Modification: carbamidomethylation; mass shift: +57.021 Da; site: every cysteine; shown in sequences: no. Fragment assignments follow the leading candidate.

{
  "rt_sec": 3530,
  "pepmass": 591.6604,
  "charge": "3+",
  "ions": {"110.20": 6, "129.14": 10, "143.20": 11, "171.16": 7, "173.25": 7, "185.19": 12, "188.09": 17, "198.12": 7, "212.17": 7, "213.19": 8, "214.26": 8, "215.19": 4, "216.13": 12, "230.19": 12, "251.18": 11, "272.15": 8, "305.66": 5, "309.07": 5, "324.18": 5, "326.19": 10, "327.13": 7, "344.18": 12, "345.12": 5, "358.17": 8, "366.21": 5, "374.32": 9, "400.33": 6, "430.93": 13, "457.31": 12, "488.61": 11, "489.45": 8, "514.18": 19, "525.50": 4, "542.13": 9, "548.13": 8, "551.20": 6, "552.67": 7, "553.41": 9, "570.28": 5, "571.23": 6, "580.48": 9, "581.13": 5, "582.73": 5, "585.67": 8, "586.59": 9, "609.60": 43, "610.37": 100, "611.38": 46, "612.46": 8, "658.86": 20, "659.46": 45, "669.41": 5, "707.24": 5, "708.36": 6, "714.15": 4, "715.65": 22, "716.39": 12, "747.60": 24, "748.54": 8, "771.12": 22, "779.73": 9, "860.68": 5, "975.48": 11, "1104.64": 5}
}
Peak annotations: y_5 at 610.37, y_5 iso1 at 611.38, y_10²⁺ at 609.60, y_12²⁺ at 715.65, y_11²⁺ at 658.86, b_9²⁺ or y_13-H2O³⁺ at 514.18, a_2 at 188.09, y_7²⁺ at 430.93, b_3 at 344.18, b_4 at 457.31, b_2 at 216.13, y_8 at 975.48, y_8²⁺ at 488.61, b_3-H2O or y_8³⁺ at 326.19, y_6²⁺ at 374.32, y_13²⁺ at 779.73, y_2 at 272.15, p-H2O³⁺ at 585.67, y_9²⁺ at 552.67, b_2-H2O at 198.12, immonium H at 110.20, y_3 at 400.33, y_5²⁺ at 305.66, y_7 at 860.68, y_9 at 1104.64, b_6 at 669.41
Peptide call: NTQIVLEDLHPIQPR
Certainty: high, 99%
Chemical formula: C78H129N23O24
Calculated mass: 1771.9581 Da
Bond coverage: 11 of 14
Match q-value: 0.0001
Observed mass: 1771.959 Da

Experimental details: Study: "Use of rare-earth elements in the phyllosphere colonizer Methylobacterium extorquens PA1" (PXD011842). The material is from Methylorubrum extorquens PA1. Recorded for this sample: strain: PA1; material: bacterial cells; setting: in planta (Arabidopsis thaliana phyllosphere). Proteins were cut into peptides with trypsin. Note that the data were acquired on Orbitrap Fusion with HCD fragmentation. Low-resolution MS/MS; allow 0.5 m/z on fragment masses.